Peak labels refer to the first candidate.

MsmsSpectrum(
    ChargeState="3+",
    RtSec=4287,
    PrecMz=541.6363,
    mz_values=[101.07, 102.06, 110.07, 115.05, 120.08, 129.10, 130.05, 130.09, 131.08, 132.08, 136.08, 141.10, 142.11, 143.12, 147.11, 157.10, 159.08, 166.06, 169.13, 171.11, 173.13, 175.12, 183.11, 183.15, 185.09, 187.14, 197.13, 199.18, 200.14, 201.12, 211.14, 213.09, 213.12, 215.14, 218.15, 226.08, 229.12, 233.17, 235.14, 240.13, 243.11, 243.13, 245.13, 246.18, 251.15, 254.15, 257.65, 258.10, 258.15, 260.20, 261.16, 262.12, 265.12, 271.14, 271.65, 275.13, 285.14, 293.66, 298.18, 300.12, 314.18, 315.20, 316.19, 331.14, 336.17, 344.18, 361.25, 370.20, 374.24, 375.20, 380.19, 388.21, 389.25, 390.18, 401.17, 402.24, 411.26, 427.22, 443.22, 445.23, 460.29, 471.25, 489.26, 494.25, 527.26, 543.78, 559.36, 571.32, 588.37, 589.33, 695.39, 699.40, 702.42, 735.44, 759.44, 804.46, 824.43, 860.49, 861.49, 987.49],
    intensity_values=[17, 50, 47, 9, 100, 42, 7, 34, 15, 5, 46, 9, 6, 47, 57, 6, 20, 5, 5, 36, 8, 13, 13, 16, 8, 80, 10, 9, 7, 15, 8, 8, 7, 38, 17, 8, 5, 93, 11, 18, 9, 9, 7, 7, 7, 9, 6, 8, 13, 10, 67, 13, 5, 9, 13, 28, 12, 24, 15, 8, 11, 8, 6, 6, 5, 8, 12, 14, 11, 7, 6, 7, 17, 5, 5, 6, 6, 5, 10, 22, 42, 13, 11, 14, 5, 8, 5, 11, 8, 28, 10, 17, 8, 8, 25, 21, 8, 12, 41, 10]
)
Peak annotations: 147.11: y1, 389.25: y2, 460.29: y3, 589.33: y4, 702.42: y5, 759.44: y6, 860.49: y7, 261.16: b2, 374.24: b3, 129.10: y1-H2O, 130.09: y1-NH3, 571.32: y4-H2O, 233.17: a2, 375.20: int. IFN, 390.18: int. FNQ, 443.22: int. EAK(+114.04), 101.07: Q immonium, 102.06: E immonium, 120.08: F immonium
Best candidate: IFIFNQTGIEAK(+114.04)K, probability 99%
Formula: C75H119N19O21 | Theoretical neutral mass: 1621.8828 Da | Share of listed intensity explained: 37% | Cleavages seen: 9 of 12 | Species: Homo sapiens | Neutral mass: 1621.887 Da | Order taken from the database: I1-F2, F4-Q6

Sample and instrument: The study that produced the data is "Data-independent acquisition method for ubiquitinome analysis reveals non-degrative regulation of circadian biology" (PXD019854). The sample was prepared from Homo sapiens. The sample: strain: U2OS; material: cells; treatment: MG132 (proteasome inhibitor); dose: 10 µM; time: 4 h; medium: DMEM with 10% fetal bovine serum; extract: diGly (K-ε-GG) antibody enrichment; fraction: pool P1. The protein sample was treated with trypsin for digestion. The measurements used Q Exactive as the mass spectrometer and HCD for fragmentation.